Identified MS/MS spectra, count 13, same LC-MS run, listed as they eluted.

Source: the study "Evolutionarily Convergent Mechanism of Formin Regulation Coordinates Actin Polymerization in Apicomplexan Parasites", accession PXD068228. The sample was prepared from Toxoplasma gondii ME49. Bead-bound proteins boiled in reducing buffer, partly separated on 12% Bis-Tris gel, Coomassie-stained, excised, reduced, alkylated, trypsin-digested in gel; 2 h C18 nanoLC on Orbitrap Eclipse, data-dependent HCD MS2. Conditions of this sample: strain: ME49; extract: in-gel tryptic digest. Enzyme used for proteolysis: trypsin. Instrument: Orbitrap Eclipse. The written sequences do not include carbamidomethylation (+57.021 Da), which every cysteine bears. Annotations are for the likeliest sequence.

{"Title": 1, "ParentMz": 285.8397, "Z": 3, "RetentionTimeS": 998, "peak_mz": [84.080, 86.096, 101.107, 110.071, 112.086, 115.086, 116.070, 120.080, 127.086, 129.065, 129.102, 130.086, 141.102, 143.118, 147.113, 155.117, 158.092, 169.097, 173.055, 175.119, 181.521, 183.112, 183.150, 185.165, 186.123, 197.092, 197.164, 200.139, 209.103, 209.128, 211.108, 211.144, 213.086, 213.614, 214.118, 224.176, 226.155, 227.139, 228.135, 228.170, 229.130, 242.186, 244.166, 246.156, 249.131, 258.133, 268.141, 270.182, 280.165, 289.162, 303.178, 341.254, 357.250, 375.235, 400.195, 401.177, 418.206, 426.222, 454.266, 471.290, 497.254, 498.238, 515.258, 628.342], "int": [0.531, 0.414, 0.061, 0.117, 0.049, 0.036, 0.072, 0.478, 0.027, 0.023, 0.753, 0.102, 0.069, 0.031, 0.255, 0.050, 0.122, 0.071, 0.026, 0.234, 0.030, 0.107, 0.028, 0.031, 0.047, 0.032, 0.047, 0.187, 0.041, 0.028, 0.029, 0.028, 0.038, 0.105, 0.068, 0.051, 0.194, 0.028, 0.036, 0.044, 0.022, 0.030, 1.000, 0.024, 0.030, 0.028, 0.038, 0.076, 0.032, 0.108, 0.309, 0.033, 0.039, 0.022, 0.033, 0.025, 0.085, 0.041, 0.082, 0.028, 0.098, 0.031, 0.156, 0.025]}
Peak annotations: y1 +R at 175.119 | y2 +A at 246.156 | y3 +G at 303.178 | y4 +D at 418.206 | y5 +P at 515.258 | y5^2 at 258.133 | y6 +L at 628.342 | b2 +VK at 228.170 | b3 +L at 341.254 | y1-NH3 at 158.092 | y2-NH3 at 229.130 | y4-H2O at 400.195 | y4-NH3 at 401.177 | y5-H2O^2 at 249.131 | b2-NH3 at 211.144 | precursor-NH3^3 at 280.165 | internal KLPD at 454.266 | K-NH3 immonium at 84.080 | L/I immonium at 86.096 | K immonium at 101.107 | R-NH3 immonium at 112.086
Candidates:
  VKLPDGAR	99%
Mods: none
Bonds covered: 6 of 7
Species: Toxoplasma gondii
Precursor neutral mass: 854.497 Da

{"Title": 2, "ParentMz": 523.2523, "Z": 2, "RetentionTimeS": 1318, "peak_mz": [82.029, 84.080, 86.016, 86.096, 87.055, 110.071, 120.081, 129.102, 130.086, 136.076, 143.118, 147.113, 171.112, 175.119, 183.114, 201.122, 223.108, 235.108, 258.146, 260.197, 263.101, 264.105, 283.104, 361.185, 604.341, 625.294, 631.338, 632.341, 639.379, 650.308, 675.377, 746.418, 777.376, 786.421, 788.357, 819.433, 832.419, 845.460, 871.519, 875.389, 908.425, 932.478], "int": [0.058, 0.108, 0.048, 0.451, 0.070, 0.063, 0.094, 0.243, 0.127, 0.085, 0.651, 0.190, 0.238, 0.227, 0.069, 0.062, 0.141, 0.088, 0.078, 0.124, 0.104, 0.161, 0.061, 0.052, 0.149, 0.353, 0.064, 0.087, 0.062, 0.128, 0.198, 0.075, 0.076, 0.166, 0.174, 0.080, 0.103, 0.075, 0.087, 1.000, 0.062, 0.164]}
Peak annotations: y1 +R at 175.119 | y3 +AD at 361.185 | y5 +TY at 625.294 | y6 +Y at 788.357 | y7 +S at 875.389 | b2 +AV at 171.112 | b3 +S at 258.146 | a2 at 143.118 | internal YA at 235.108 | Y immonium at 136.076
Candidates:
  AVSYTYADR	99%
Mods: none
Bonds covered: 5 of 8
Species: Toxoplasma gondii
Precursor neutral mass: 1044.490 Da

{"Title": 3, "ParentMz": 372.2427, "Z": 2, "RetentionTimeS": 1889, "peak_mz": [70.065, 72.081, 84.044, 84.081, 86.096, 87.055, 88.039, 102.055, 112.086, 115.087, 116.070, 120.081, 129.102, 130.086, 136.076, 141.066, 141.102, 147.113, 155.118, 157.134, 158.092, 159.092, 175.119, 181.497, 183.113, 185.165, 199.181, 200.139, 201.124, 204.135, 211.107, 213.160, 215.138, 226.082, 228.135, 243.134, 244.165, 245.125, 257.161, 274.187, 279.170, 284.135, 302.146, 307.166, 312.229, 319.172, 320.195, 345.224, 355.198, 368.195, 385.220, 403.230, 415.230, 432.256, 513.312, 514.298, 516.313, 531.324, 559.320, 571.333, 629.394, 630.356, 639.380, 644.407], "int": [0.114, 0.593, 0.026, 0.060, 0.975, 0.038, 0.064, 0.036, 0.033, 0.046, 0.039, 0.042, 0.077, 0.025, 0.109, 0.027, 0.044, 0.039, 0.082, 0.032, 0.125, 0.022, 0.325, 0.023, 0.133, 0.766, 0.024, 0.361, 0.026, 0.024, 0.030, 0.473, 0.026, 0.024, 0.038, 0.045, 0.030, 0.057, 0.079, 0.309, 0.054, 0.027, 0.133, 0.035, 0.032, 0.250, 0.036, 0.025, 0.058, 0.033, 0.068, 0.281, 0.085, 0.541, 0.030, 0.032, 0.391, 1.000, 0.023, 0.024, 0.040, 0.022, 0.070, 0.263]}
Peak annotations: y1 +R at 175.119 | y3 +GS at 319.172 | y4 +L at 432.256 | y5 +V at 531.324 | y6 +L at 644.407 | b2 +VL at 213.160 | b3 +V at 312.229 | y1-NH3 at 158.092 | y2-NH3 at 245.125 | y3-NH3 at 302.146 | y4-NH3 at 415.230 | y5-H2O at 513.312 | y5-NH3 at 514.298 | y5-H2O^2 at 257.161 | a2 at 185.165 | V immonium at 72.081 | L/I immonium at 86.096 | R-NH3 immonium at 112.086
Candidates:
  VLVLGSR	99%
Mods: none
Bonds covered: 5 of 6
Species: Toxoplasma gondii
Precursor neutral mass: 742.471 Da

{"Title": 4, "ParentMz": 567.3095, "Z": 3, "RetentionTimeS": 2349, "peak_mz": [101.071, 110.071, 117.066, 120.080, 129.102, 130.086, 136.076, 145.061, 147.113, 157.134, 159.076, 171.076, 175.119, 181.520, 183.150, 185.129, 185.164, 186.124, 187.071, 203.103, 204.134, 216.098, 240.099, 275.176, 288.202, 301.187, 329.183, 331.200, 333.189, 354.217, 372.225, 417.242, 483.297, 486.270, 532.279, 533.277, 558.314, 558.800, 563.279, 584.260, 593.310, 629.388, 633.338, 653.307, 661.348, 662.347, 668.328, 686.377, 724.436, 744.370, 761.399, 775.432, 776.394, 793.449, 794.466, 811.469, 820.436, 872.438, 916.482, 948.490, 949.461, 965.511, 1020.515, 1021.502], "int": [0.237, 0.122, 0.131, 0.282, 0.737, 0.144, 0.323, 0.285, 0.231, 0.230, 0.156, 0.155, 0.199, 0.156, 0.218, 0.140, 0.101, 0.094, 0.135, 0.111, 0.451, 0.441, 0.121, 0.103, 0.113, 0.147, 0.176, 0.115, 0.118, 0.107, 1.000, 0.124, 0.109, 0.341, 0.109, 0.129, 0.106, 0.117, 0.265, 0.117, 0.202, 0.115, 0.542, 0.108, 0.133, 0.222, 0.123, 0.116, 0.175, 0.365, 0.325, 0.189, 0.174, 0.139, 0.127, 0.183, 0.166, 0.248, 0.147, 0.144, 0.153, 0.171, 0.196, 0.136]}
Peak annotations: y1 +K at 147.113 | y2 +G at 204.134 | y3 +A at 275.176 | y4 +P at 372.225 | y5 +N at 486.270 | y6 +F at 633.338 | y7 +Q at 761.399 | y13^2 at 686.377 | b2 +SG at 145.061 | b3 +A at 216.098 | b4 +I at 329.183 | b8 at 724.436 | b9 +S at 811.469 | y1-H2O at 129.102 | y1-NH3 at 130.086 | y2-H2O at 186.124 | y4-H2O at 354.217 | y7-NH3 at 744.370 | y8-NH3 at 872.438 | b9-H2O at 793.449 | a2 at 117.066 | a4 at 301.187 | internal AI-CO at 157.134 | internal AI at 185.129 | Q immonium at 101.071 | F immonium at 120.080
Candidates:
  SGAIKPIGSQQFNPAGK	99%
Mods: none
Bonds covered: 12 of 16
Species: Toxoplasma gondii
Precursor neutral mass: 1698.907 Da

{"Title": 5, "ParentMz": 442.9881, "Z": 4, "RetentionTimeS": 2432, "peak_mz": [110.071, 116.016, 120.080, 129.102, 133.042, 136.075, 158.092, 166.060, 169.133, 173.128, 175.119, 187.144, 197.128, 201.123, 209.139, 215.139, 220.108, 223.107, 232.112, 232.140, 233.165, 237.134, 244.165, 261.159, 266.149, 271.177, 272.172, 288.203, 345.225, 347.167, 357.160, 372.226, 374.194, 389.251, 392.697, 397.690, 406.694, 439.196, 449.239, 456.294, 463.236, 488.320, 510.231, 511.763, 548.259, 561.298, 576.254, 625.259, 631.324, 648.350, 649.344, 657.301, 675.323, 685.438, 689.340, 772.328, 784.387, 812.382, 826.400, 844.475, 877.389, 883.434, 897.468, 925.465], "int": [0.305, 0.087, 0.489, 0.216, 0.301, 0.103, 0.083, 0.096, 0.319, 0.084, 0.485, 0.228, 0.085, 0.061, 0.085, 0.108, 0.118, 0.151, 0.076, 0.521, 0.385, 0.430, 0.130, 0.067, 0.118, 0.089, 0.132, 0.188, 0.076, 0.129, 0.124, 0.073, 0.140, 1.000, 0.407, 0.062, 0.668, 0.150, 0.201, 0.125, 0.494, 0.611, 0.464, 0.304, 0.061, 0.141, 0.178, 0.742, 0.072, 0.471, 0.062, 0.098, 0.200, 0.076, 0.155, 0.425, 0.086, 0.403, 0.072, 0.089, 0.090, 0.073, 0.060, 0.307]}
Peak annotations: y1 +R at 175.119 | y2 +I at 288.203 | y3 +T at 389.251 | y4 +V at 488.320 | y5 +C at 648.350 | y7 +PV at 844.475 | b2 +VH at 237.134 | b3 +H at 374.194 | b6 +VSD at 675.323 | b7 +H at 812.382 | b7^2 at 406.694 | b8 +L at 925.465 | b8^2 at 463.236 | b9^2 +P at 511.763 | b10^2 +V at 561.298 | y1-NH3 at 158.092 | y2-NH3 at 271.177 | y3-NH3 at 372.226 | y5-NH3 at 631.324 | b7-H2O^2 at 397.690 | a2 at 209.139 | a7 at 784.387 | a8 at 897.468 | internal PV-CO at 169.133 | internal VT-CO at 173.128 | internal TI-CO at 187.144 | internal PV at 197.128 | internal VT at 201.123 | internal TI at 215.139 | internal PVC at 357.160 | internal HVSD at 439.196 | H immonium at 110.071 | C(cam) immonium at 133.042
Candidates:
  VHHVSDHLPVCVTIR	99%
Mods: only the fixed ones
Bonds covered: 11 of 14
Species: Toxoplasma gondii
Precursor neutral mass: 1767.923 Da

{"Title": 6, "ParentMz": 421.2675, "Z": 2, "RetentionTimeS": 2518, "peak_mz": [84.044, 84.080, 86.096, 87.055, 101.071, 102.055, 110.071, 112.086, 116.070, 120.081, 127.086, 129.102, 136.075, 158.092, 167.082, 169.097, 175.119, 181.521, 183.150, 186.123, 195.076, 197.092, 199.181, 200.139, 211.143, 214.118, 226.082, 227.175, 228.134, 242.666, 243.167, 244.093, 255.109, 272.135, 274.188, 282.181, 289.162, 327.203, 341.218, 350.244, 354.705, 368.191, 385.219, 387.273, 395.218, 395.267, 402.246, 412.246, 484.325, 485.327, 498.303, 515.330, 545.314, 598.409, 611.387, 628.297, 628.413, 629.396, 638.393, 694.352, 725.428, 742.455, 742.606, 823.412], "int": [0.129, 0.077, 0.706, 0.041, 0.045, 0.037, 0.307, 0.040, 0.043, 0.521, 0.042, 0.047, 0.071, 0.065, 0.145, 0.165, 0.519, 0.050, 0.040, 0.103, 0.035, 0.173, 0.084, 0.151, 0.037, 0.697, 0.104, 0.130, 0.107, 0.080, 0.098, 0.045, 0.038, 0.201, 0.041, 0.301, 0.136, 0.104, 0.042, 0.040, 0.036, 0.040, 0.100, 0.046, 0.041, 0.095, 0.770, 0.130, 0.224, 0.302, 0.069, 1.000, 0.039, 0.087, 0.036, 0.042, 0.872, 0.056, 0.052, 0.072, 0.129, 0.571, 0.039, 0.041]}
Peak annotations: y1 +R at 175.119 | y2 +N at 289.162 | y3 +I at 402.246 | y4 +L at 515.330 | y5 +I at 628.413 | y6 +N at 742.455 | b2 +VN at 214.118 | b3 +I at 327.203 | y1-NH3 at 158.092 | y2-NH3 at 272.135 | y3-NH3 at 385.219 | y4-NH3 at 498.303 | y5-NH3 at 611.387 | y6-NH3 at 725.428 | b2-NH3 at 197.092 | a2 at 186.123 | internal IL-CO at 199.181 | internal NI-CO at 200.139 | internal IL at 227.175 | internal NI at 228.134 | internal NIL at 341.218 | L/I immonium at 86.096 | N immonium at 87.055 | R-NH3 immonium at 112.086
Candidates:
  VNILINR	99%
Mods: none
Bonds covered: 6 of 6
Species: Toxoplasma gondii
Precursor neutral mass: 840.520 Da

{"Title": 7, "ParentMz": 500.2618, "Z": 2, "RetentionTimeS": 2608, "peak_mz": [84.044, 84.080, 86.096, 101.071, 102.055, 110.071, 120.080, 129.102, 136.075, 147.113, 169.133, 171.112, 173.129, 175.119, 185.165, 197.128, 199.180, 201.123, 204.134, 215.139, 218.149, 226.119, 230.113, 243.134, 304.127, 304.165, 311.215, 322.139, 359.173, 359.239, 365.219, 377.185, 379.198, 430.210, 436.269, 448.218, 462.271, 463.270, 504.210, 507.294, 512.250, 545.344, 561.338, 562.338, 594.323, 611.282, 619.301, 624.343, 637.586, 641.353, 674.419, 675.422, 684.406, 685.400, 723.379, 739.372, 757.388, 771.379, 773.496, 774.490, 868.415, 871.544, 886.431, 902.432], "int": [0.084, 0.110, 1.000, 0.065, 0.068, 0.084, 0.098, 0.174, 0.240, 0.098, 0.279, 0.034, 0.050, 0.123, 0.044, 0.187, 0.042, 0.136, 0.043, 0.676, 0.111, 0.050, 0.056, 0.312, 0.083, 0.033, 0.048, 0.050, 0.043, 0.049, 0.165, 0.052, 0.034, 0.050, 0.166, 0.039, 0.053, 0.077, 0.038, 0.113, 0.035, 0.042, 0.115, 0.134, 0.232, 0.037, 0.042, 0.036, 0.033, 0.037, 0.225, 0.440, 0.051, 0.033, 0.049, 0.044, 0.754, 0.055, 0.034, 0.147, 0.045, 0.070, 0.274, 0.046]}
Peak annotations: y1 +K at 147.113 | y2 +A at 218.149 | y3 +F at 365.219 | y5 +AA at 507.294 | y6 +S at 594.323 | y7 +Y at 757.388 | y7^2 at 379.198 | y8 +E at 886.431 | b2 +LE at 243.134 | y1-H2O at 129.102 | y2-NH3 at 201.123 | y7-H2O at 739.372 | y8-H2O at 868.415 | a2 at 215.139 | internal SAA at 230.113 | internal YSA-H2O at 304.127 | internal YSA at 322.139 | internal SAAF at 377.185 | E-H2O immonium at 84.044 | K-NH3 immonium at 84.080 | L/I immonium at 86.096 | E immonium at 102.055 | F immonium at 120.080 | Y immonium at 136.075
Candidates:
  LEYSAAFAK	99%
Mods: none
Bonds covered: 7 of 8
Species: Toxoplasma gondii
Precursor neutral mass: 998.509 Da

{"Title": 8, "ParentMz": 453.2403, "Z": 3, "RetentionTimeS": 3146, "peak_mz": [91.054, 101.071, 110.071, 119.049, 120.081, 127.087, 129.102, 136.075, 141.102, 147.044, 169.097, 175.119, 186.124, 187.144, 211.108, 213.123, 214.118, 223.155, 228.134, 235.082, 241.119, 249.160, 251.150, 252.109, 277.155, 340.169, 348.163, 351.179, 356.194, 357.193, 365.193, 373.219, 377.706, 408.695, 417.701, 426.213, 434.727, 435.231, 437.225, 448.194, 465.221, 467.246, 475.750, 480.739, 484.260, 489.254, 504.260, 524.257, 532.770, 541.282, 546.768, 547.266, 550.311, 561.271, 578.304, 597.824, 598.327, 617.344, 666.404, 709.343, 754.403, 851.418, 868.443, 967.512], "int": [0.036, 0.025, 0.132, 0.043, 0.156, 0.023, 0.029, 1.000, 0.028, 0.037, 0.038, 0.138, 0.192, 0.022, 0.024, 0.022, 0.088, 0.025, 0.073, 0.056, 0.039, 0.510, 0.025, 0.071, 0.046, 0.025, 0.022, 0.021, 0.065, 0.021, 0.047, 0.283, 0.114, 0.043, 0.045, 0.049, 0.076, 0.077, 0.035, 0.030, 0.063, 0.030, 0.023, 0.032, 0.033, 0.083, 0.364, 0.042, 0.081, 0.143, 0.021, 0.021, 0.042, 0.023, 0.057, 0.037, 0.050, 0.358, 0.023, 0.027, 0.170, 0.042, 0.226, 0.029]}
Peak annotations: y1 +R at 175.119 | y3 +PT at 373.219 | y4 +M at 504.260 | y5 +L at 617.344 | y6 +H at 754.403 | y6^2 at 377.706 | y7 +N at 868.443 | y7^2 at 434.727 | y8 +V at 967.512 | y8^2 at 484.260 | y9^2 +N at 541.282 | y10^2 +I at 597.824 | b2 +YI at 277.155 | y3-NH3 at 356.194 | y7-NH3 at 851.418 | y7-NH3^2 at 426.213 | y8-NH3^2 at 475.750 | b9-H2O^2 at 532.770 | a2 at 249.160 | internal NV-CO at 186.124 | internal NV at 214.118 | internal HL-CO at 223.155 | internal IN at 228.134 | internal HL at 251.150 | internal NH at 252.109 | internal VNH at 351.179 | internal NHL at 365.193 | internal NVNH at 465.221 | H immonium at 110.071 | Y immonium at 136.075 | y7^2 13C at 435.231 | y10^2 13C at 598.327
Candidates:
  YINVNHLMPTR	99%
Mods: none
Bonds covered: 9 of 10
Species: Toxoplasma gondii
Precursor neutral mass: 1356.699 Da

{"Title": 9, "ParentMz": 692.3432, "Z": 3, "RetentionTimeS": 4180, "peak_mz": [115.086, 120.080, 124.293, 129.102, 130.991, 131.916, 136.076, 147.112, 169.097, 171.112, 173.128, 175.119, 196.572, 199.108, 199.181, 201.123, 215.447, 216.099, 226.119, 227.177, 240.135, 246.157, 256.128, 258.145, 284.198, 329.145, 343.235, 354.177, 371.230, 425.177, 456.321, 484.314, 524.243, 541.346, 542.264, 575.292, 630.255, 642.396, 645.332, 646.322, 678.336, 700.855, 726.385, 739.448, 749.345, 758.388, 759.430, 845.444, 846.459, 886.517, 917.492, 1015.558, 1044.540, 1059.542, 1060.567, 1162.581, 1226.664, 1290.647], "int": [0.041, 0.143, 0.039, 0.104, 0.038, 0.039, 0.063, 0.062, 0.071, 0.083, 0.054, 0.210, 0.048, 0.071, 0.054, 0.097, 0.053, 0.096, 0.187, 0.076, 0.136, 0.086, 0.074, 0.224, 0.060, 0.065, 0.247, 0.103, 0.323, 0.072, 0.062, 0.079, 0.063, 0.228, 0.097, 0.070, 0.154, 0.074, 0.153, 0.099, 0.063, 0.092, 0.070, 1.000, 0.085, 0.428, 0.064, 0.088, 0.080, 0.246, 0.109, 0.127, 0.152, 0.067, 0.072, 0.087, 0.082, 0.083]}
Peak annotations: y1 +R at 175.119 | y5 at 541.346 | y6 +T at 642.396 | y7 +P at 739.448 | y8 +F at 886.517 | y9 +E at 1015.558 | y10 +M(ox) at 1162.581 | y11 +Q at 1290.647 | y13^2 +PQ at 758.388 | y12-H2O^2 at 700.855 | y13-CH4SO^2 at 726.385 | b6-H2O at 542.264 | internal PQQ at 354.177 | internal PQQM(ox)E at 630.255 | F immonium at 120.080
Candidates:
  ASQSSVPQQM(ox)EFPTPLGVR	99%
Mods: oxidation on M10
Bonds covered: 9 of 18
Species: Toxoplasma gondii
Precursor neutral mass: 2074.008 Da

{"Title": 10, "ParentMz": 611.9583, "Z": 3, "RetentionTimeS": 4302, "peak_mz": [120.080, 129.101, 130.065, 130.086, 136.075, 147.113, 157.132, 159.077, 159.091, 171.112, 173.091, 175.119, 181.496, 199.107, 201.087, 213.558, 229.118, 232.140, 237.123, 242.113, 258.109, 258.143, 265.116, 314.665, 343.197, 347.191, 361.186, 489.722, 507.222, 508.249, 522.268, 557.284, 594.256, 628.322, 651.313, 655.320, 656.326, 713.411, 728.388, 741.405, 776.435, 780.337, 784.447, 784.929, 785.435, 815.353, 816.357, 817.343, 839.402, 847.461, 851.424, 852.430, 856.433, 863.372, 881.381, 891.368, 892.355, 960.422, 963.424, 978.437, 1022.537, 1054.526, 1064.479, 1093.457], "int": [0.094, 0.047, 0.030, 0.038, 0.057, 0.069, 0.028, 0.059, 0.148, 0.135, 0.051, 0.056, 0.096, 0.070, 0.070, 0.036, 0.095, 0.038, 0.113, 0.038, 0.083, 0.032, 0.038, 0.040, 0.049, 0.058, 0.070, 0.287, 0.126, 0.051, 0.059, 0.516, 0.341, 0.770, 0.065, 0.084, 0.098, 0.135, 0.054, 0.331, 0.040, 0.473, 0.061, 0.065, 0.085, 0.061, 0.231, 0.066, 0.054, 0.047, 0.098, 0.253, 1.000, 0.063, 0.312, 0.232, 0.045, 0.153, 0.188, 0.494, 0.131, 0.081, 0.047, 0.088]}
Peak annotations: y1 +K at 147.113 | y3 +AE at 347.191 | y4 +C at 507.222 | y5 +S at 594.256 | y6 +W at 780.337 | y7 +T at 881.381 | y8 +P at 978.437 | y8^2 at 489.722 | y9 +D at 1093.457 | b4 at 557.284 | b5 +A at 628.322 | b5^2 at 314.665 | b6 +L at 741.405 | b7 +D at 856.433 | b9 +PT at 1054.526 | y1-H2O at 129.101 | y1-NH3 at 130.086 | y2-H2O at 258.143 | y7-H2O at 863.372 | y8-H2O at 960.422 | b2-NH3^2 at 120.080 | b7-NH3 at 839.402 | b11-H2O^2 at 655.320 | a6 at 713.411 | internal PT-CO at 171.112 | internal PT at 199.107 | internal LD at 229.118 | W immonium at 159.091
Candidates:
  RVWDALDPTWSCAEK	99%
Mods: only the fixed ones
Bonds covered: 10 of 14
Species: Toxoplasma gondii
Precursor neutral mass: 1832.853 Da
Likely co-fragmented peptide: AEGISLEAFER, charge 2, m/z 611.31; its peaks: y1 at 175.119 | b2 at 201.087 | b3 at 258.109 | y4 at 522.268 | y5 at 651.313 | y7 at 851.424

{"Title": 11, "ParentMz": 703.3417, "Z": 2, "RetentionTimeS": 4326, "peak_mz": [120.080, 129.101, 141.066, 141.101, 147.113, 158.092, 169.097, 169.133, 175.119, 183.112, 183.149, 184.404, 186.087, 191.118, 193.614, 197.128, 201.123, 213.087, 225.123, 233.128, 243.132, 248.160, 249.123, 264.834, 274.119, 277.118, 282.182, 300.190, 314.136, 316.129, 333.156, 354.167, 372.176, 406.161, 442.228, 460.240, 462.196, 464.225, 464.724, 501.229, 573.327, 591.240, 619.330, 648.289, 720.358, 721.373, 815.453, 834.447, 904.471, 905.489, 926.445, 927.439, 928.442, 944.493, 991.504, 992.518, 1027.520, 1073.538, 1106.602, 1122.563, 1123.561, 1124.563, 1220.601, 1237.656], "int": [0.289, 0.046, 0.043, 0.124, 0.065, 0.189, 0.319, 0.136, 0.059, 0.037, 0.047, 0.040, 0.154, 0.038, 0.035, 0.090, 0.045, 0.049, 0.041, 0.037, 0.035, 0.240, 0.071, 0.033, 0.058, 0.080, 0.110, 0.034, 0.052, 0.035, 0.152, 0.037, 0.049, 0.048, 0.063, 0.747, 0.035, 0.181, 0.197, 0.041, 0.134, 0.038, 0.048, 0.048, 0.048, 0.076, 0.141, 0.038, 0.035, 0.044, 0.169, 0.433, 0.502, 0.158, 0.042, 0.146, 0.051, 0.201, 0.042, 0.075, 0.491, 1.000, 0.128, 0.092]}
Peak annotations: y1 +K at 147.113 | y2 +T at 248.160 | y4 +PD at 460.240 | y5 +I at 573.327 | y7 +IE at 815.453 | y8 +E at 944.493 | y9 +E at 1073.538 | y10 +F at 1220.601 | b2 +NA at 186.087 | b3 +F at 333.156 | b4 +E at 462.196 | b5 +E at 591.240 | y1-H2O at 129.101 | y4-H2O at 442.228 | b3-NH3 at 316.129 | b8-H2O at 928.442 | a2 at 158.092 | internal PDT at 314.136 | internal EEI-H2O at 354.167 | internal EEI at 372.176 | internal FEE at 406.161 | F immonium at 120.080
Candidates:
  NAFEEIEIPDTK	90%
Mods: none
Bonds covered: 8 of 11
Species: Toxoplasma gondii
Precursor neutral mass: 1404.669 Da

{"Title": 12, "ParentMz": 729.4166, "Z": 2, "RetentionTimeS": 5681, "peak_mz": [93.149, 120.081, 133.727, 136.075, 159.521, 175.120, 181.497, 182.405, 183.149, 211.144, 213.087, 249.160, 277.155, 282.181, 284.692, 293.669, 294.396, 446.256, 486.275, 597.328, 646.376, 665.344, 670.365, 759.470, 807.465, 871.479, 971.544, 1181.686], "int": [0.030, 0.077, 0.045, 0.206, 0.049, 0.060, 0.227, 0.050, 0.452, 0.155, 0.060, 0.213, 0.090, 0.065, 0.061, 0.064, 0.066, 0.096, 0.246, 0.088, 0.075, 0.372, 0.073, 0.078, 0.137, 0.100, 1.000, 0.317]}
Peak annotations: y4 at 446.256 | y6 +SI at 646.376 | y7 +L at 759.470 | y9 +PD at 971.544 | y9^2 at 486.275 | y11 +PI at 1181.686 | b2 +YL at 277.155 | a2 at 249.160 | internal LP-CO at 183.149 | internal LP at 211.144 | internal PD at 213.087 | internal PDLSIA at 597.328 | Y immonium at 136.075
Candidates:
  YLPIPDLSIAVEK	90%
Mods: none
Bonds covered: 5 of 12
Species: Toxoplasma gondii
Precursor neutral mass: 1456.819 Da

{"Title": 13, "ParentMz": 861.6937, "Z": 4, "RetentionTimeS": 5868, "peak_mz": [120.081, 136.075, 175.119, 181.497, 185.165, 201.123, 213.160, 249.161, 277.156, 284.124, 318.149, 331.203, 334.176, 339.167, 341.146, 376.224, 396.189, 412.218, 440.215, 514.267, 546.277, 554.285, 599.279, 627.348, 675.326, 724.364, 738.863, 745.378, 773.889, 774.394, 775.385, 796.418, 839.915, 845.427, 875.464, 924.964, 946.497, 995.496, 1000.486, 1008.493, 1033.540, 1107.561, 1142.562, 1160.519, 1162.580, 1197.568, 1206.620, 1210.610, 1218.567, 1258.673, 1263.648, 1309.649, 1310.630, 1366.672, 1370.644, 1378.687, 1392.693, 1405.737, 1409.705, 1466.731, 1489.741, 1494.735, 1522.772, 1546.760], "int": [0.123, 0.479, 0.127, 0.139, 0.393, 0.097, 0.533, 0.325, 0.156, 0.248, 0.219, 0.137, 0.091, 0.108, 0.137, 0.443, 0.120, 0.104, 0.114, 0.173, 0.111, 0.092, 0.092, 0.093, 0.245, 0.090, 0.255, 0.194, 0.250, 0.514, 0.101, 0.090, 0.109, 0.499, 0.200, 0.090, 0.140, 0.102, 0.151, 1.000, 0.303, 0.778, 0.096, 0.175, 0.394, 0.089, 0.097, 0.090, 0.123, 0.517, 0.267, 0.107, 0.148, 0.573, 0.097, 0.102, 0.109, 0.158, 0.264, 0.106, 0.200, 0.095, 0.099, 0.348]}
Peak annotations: y1 +R at 175.119 | y4 +FSH at 546.277 | y5 +E at 675.326 | y6 +V at 774.394 | y7 +A at 845.427 | y8 +Y at 1008.493 | y9 +V at 1107.561 | y9^2 at 554.285 | y10 +V at 1206.620 | y11 +G at 1263.648 | y12 +E at 1392.693 | y13 +P at 1489.741 | y13^2 at 745.378 | y14 +G at 1546.760 | y14^2 at 773.889 | y21^2 at 1142.562 | y26^2 at 1378.687 | b2 +VL at 213.160 | b3 +Y at 376.224 | a2 at 185.165 | internal TV at 201.123 | internal LY-CO at 249.161 | internal LY at 277.156 | internal GPE at 284.124 | internal YLG at 334.176 | internal GPEG at 341.146 | F immonium at 120.081 | Y immonium at 136.075
Candidates:
  VLYLGAANGTTVSHVSDIVGPEGVVYAVEFSHR	99%
Mods: none
Bonds covered: 16 of 32
Species: Toxoplasma gondii
Precursor neutral mass: 3442.746 Da